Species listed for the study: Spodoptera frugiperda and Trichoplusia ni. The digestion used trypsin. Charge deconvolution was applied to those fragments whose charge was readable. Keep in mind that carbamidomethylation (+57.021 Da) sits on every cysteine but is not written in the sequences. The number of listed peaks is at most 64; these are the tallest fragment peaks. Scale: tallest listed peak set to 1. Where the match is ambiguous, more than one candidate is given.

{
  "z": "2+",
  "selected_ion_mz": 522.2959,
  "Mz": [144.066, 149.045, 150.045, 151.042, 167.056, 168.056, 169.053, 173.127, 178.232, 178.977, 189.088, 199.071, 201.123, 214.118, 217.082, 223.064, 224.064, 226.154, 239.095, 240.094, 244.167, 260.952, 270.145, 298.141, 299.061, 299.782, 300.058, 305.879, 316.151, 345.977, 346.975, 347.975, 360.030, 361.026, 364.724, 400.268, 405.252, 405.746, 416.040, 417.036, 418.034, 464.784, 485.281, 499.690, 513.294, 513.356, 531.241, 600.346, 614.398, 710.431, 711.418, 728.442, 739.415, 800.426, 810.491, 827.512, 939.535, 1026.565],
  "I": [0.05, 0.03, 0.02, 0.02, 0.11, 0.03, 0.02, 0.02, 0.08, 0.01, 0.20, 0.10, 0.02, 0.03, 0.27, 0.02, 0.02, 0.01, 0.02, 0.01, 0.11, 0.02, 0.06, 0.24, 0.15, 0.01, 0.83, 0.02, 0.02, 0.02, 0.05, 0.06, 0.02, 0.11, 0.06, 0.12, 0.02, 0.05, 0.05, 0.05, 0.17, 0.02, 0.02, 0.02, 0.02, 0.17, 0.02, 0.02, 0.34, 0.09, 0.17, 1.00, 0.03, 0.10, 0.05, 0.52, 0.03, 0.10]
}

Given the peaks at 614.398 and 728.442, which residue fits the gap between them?
A difference of 114.044 is observed; it matches asparagine (N), residue mass 114.043.

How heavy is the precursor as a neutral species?
Mass (neutral) 1042.577 Da, computed as (m/z − 1.00728) × 2.

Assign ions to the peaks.
173.127 -> int. TV-CO | 189.088 -> a2 | 199.071 -> b2-H2O | 201.123 -> int. TV | 214.118 -> int. VN | 217.082 -> b2 | 226.154 -> y2-H2O | 244.167 -> y2 | 298.141 -> b3-H2O | 316.151 -> b3 | 364.724 -> y6^2 | 400.268 -> y3 | 405.252 -> y7-H2O^2 | 405.746 -> y7-NH3^2 | 464.784 -> y8^2 | 485.281 -> int. NTIR | 513.294 -> precursor-H2O^2 | 513.356 -> y4 | 531.241 -> b5 | 614.398 -> y5 | 710.431 -> y6-H2O | 711.418 -> y6-NH3 | 728.442 -> y6 | 800.426 -> b7 | 810.491 -> y7-NH3 | 827.512 -> y7

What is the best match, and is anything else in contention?
DTVNTIRPK (prob. 99%)

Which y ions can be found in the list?
y2, y3, y4, y5, y6, y7 and y8.